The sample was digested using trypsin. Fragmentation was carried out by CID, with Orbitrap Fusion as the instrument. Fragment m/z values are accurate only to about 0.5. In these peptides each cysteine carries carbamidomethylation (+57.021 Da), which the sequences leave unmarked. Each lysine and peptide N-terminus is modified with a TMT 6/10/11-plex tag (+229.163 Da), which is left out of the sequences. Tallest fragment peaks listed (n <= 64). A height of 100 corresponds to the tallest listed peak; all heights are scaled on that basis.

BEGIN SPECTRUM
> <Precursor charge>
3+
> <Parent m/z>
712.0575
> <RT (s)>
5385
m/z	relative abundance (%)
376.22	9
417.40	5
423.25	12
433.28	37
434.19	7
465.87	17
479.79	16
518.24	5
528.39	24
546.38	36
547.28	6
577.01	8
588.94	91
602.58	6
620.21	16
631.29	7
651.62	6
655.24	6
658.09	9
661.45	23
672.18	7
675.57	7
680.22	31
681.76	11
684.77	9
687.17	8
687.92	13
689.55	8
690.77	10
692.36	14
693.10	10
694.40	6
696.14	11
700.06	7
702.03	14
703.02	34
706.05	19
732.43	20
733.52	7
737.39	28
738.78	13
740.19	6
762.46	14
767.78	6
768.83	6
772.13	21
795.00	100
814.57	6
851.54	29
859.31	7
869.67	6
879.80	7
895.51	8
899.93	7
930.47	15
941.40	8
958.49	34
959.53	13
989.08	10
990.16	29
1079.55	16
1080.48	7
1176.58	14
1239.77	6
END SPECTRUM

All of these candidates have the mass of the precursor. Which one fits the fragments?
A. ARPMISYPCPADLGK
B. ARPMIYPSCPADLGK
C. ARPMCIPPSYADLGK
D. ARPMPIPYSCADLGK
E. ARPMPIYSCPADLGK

Chosen: C (ARPMCIPPSYADLGK). Matching the b and y ions to the spectrum gives 11 for A, 11 for B, 21 for C, 13 for D and 14 for E.

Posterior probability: 99%
Labelled peaks: y(1)+ (376.22), b(5)++ (423.25), y(2)+ (433.28), y(2)+ 13C (434.19), b(6)++ (479.79), b(7)++ or y(3)-H2O+ (528.39), y(3)+ (546.38), y(3)+ 13C (547.28), b(8)++ (577.01), y(9)++ (588.94), b(9)++ (620.21), y(4)+ (661.45), b(10)++ (702.03), parent-H2O+++ (706.05), y(5)+ (732.43), y(5)+ 13C (733.52), b(11)++ (737.39), b(12)++ (795.00), b(13)++ (851.54), y(6)+ (895.51), a(6)+ (930.47), b(6)-NH3+ (941.40), b(6)+ (958.49), b(6)+ 13C (959.53), y(8)+ (1079.55), y(8)+ 13C (1080.48), y(9)+ (1176.58), b(9)+ (1239.77)